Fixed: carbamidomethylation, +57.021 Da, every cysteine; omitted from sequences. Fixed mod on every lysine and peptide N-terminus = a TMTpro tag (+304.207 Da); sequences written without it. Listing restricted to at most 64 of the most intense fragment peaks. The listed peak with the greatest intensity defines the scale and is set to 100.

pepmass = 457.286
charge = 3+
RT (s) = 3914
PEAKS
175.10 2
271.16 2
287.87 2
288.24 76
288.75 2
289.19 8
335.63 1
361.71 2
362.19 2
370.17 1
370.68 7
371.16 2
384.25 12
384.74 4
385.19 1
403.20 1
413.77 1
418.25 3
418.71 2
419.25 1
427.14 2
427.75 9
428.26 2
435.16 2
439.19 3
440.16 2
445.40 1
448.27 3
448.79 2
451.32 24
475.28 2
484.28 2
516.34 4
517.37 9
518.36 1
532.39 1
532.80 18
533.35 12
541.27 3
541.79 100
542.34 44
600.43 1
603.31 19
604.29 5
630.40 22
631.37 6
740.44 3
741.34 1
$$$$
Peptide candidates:
  IVLHSLDLR [high]
Theoretical neutral mass: 1368.8414 Da
Backbone bonds with an ion: 6 of 8
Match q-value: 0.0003
From protein: tRNA (guanine(26)-N(2))-dimethyltransferase (TRMT1, Q9NXH9)
Residues: 294-302
Peaks accounted for:
288.24 → y2
370.68 → y6 2+
384.25 → b4 2+
418.25 → b1
428.26 → b5 2+
451.32 → prec-H2O 3+
475.28 → b6-H2O 2+
516.34 → y4
517.37 → b2
518.36 → b2 13C
532.80 → b7-H2O 2+
541.79 → b7 2+
603.31 → y5
604.29 → y5 13C
630.40 → b3
631.37 → b3 13C
740.44 → y6
741.34 → y6 13C

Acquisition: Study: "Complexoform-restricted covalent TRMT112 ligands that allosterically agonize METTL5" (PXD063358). Sample organism: Homo sapiens. The sample: strain: Ramos; material: cells; extract: streptavidin enrichment of probe-labelled proteins (protein-directed ABPP); method: TMT multiplex, MS3, Orbitrap; multiplexed conditions: DMSO or competitors FWG-1A, FWG-1B, FWG-2A, FWG-2B (50 µM, 3 h) followed by alkyne probes FWG-3A, FWG-3B, FWG-4A, FWG-4B (10 µM, 1 h); fraction: 09. The digestion used trypsin. Fragmentation was carried out by CID. Expect fragment mass errors of up to 0.5 m/z.